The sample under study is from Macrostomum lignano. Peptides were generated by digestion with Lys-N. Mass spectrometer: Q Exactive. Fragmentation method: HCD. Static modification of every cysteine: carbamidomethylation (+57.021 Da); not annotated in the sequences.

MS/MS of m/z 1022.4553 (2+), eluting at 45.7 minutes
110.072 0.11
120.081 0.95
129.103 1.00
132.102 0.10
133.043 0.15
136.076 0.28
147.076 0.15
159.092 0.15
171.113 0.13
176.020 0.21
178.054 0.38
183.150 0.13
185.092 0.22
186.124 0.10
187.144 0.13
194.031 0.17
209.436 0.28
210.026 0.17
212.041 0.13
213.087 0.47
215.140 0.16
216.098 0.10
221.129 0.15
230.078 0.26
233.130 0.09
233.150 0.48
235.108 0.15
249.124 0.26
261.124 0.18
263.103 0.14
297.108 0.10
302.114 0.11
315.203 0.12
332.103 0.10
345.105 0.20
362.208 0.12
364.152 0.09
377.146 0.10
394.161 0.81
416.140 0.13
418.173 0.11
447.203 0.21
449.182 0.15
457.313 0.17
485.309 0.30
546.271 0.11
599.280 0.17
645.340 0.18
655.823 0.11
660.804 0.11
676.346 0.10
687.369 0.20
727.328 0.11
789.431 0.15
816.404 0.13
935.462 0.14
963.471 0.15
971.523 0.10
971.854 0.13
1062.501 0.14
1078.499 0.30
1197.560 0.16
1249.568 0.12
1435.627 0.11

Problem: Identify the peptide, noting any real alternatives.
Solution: KVSGLCGNFDGNADNDFTI
Estimated confidence: 0.99

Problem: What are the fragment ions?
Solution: 120.081 (immonium F); 132.102 (y1); 133.043 (immonium C(cam)); 215.140 (y2-18); 233.150 (y2); 315.203 (b3); 332.103 (int. CGN); 345.105 (int. DND); 362.208 (y3-18); 364.152 (int. DFT); 377.146 (int. NFD); 416.140 (int. ADND); 418.173 (int. SGLC); 457.313 (a5); 485.309 (b5); 645.340 (b6); 660.804 (b13^2+); 816.404 (b8); 963.471 (b9); 1078.499 (b10); 1249.568 (b12); 1435.627 (b14)

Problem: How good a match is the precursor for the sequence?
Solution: m/z (calc) = 1022.4575; error = -2.1 ppm.